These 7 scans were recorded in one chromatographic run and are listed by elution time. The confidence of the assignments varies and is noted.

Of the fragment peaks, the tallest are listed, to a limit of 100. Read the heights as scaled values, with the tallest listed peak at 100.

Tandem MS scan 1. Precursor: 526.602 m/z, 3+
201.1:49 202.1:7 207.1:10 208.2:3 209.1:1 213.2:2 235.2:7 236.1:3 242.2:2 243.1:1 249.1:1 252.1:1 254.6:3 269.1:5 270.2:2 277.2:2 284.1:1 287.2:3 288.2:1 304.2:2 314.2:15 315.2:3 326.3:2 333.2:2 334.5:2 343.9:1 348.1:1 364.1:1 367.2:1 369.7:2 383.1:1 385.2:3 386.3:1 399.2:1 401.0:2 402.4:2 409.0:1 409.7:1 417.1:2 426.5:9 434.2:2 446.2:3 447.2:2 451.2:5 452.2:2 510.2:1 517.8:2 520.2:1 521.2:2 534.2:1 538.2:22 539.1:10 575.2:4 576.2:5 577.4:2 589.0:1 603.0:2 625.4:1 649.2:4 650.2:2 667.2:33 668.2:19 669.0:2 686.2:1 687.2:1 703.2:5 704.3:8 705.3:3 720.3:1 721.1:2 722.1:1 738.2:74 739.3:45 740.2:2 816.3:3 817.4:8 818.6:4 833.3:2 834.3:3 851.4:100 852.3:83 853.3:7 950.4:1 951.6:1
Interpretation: HNFHDSTLDHLLK picked at isotope +1 (confidence 0.70) / something else (confidence 0.30)
Peak assignments:
738.2 b6
235.2 b2-NH3
739.3 b6 isotope

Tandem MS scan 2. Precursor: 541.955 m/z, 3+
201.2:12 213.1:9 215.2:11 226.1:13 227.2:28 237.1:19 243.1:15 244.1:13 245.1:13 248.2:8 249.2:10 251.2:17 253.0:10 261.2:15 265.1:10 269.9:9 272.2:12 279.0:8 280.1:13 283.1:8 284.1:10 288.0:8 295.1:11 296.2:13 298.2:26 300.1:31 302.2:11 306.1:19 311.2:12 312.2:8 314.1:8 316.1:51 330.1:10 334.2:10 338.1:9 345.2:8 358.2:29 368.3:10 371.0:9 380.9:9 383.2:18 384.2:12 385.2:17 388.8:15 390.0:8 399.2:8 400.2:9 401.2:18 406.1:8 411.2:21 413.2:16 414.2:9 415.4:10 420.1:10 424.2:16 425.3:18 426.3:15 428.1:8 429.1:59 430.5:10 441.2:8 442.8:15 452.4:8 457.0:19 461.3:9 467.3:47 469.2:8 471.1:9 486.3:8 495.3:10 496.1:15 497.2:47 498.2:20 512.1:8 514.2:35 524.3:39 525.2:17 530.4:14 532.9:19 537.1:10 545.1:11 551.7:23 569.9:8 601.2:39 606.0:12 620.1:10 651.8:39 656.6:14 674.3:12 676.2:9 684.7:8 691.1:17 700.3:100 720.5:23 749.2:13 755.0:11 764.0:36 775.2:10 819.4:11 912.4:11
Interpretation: PSAETLLHTHLYNK (confidence 0.90)
Peak assignments:
261.2 y2
424.2 y3
674.3 y5
912.4 y7
569.9 y9++
720.5 y12++
764.0 y13++
385.2 b4
486.3 b5
425.3 b8++
601.2 b11++
406.1 y3-H2O
457.0 y7++ or y11+++

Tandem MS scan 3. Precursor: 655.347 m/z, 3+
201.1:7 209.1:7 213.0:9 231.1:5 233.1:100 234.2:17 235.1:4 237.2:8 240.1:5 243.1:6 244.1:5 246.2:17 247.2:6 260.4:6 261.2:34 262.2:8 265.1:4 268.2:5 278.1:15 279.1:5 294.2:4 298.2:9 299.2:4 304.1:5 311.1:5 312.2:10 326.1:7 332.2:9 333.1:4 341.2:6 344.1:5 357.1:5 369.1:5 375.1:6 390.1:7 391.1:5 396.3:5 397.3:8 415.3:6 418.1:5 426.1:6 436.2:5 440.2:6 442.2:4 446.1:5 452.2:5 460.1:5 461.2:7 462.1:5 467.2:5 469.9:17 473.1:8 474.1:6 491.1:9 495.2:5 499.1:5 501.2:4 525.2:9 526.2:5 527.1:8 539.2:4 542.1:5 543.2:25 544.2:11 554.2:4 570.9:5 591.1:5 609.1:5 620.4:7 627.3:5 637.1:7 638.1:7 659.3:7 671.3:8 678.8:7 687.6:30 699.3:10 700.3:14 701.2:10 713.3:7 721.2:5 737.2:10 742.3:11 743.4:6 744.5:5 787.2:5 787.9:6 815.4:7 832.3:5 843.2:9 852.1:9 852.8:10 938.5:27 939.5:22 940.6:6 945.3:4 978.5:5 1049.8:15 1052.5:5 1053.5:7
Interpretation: FIETVGTYN[Deamidated]PVAKPAEVK (confidence 0.85) / something else (confidence 0.15)
Peak assignments:
246.2 y2
375.1 y3
446.1 y4
543.2 y5
671.3 y6
742.3 y7
938.5 y9
469.9 y9++
1053.5 y10
527.1 y10++
659.3 y12++
687.6 y13++
737.2 y14++
787.9 y15++
852.8 y16++
261.2 b2
390.1 b3
491.1 b4
357.1 y3-H2O
525.2 y5-H2O
243.1 b2-H2O
473.1 b4-H2O
233.1 a2
544.2 y5 isotope
743.4 y7 isotope

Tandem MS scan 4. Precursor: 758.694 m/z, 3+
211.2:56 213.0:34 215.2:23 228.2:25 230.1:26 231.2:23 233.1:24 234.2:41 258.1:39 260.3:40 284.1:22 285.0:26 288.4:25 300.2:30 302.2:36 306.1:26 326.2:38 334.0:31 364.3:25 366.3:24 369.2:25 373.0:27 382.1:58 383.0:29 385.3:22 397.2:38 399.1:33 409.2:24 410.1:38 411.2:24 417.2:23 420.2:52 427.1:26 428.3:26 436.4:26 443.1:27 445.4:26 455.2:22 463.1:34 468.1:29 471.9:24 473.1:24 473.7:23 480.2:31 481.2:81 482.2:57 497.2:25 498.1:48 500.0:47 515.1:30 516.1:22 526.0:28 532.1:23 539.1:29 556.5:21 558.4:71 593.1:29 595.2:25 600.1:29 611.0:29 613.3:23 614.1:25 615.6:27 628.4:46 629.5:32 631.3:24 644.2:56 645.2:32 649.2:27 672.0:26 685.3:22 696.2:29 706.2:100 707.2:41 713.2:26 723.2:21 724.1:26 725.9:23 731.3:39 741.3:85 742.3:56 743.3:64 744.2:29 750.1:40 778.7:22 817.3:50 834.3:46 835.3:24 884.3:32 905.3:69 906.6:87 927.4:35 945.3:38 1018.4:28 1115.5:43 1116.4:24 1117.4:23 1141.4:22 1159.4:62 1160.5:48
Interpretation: EDHVYVN[Deamidated]SVDPLAQGGTAWSK (confidence 0.85) / something else (confidence 0.15)
Peak assignments:
234.2 y2
420.2 y3
649.2 y6
706.2 y7
834.3 y8
905.3 y9
1115.5 y11
558.4 y11++
382.1 b3
481.2 b4
644.2 b5
743.3 b6
945.3 b8
1159.4 b10
685.3 b12++
631.3 y6-H2O
707.2 y7 isotope
744.2 b6 isotope
835.3 y8 isotope
1116.4 y11 isotope
1160.5 b10 isotope

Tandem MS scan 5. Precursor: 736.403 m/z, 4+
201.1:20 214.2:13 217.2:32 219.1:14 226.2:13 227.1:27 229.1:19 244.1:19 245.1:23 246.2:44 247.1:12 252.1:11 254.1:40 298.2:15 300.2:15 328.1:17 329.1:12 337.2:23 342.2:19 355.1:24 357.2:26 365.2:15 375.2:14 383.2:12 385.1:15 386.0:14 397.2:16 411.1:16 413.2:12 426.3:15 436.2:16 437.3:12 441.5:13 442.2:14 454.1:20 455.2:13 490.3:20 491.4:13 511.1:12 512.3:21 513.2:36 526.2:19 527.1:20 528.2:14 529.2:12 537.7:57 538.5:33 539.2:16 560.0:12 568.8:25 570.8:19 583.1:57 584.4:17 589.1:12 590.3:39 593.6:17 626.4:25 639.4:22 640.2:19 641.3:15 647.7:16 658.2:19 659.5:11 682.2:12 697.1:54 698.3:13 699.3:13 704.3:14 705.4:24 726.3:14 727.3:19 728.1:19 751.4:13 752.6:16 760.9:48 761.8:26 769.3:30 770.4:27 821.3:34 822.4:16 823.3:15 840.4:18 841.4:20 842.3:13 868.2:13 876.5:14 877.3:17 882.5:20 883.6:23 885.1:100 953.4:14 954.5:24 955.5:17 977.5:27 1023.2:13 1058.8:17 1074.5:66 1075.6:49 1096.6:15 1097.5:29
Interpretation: KLDGVKPEAILIDQFAEPGVYFNHLK picked at isotope +1 (confidence 0.98)
Peak assignments:
397.2 y3
511.1 y4
658.2 y5
821.3 y6
977.5 y8
1074.5 y9
537.7 y9++
357.2 b3
513.2 b5
526.2 b10++
583.1 b11++
639.4 b12++
697.1 b13++
760.9 b14++
214.2 a2
822.4 y6 isotope
1075.6 y9 isotope

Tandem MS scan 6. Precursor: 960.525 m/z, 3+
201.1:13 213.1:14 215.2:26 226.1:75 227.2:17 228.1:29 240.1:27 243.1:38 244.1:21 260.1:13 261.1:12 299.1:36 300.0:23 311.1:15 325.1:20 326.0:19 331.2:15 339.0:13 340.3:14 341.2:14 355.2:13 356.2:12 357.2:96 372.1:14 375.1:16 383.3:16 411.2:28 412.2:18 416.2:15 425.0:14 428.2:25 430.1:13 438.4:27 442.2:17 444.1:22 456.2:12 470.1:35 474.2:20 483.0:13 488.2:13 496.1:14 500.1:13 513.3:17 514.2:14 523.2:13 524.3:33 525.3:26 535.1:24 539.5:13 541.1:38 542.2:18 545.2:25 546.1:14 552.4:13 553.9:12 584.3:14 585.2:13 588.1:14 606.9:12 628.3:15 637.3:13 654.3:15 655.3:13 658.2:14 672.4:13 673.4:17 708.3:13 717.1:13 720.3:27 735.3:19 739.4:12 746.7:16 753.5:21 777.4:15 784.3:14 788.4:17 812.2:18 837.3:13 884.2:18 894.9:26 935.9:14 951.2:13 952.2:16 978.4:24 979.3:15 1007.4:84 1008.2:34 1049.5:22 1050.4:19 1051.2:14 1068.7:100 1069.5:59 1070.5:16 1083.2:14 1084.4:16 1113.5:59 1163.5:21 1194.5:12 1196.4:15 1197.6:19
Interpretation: LIHDGDTLIAGGFGLC[Carbamidomethyl]GIPEQLILSIR picked at isotope +1 (confidence 0.30) / something else (confidence 0.70)
Peak assignments:
375.1 y3
488.2 y4
1068.7 y9
951.2 y18++
1007.4 y19++
240.1 b4++
978.4 b9
1049.5 b10
553.9 b11++
1083.2 b21++
1196.4 b23++
979.3 b9 isotope
1069.5 y9 isotope

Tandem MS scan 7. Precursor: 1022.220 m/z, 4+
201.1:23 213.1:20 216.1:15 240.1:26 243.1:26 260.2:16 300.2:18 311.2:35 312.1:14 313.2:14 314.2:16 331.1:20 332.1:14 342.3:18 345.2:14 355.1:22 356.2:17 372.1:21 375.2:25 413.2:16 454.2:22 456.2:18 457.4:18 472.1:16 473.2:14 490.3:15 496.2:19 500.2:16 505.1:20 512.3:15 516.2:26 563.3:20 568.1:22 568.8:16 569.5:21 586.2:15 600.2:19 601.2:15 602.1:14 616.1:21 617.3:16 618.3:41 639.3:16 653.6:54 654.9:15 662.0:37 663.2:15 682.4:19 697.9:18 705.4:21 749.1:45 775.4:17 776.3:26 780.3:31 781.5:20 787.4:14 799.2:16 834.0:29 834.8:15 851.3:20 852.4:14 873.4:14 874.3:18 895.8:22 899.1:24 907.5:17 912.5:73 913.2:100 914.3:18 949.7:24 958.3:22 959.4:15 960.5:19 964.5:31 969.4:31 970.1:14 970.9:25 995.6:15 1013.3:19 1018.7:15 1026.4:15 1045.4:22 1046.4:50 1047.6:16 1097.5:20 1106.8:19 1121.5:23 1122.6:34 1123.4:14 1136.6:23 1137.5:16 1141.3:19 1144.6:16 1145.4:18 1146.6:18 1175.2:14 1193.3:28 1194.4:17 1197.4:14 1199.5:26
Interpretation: DSFNVVDHYTYSIC[Carbamidomethyl]GDGDLMEGISSEAASLAGHLQLGR picked at isotope +1 (confidence 0.30) / DSFN[Deamidated]VVDHYTYSIC[Carbamidomethyl]GDGDLMEGISSEAASLAGHLQLGR (confidence 0.10) / something else (confidence 0.60)
Peak assignments (first sequence):
345.2 y3
473.2 y4
586.2 y5
780.3 y7
964.5 y9
1122.6 y11
662.0 y13++
1145.4 b20++
456.2 y4-NH3
851.3 y8 or b14++
781.5 y7 isotope
1123.4 y11 isotope

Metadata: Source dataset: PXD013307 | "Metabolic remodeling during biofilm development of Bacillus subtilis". Sample species: Bacillus subtilis subsp. subtilis NCIB 3610 = ATCC 6051 = DSM 10. The sample: strain: NCIB 3610; material: pellicle biofilm cells; time: 32 h. Proteins were cut into peptides with trypsin. Ions fragmented via HCD. Expect fragment mass errors of up to 0.5 m/z.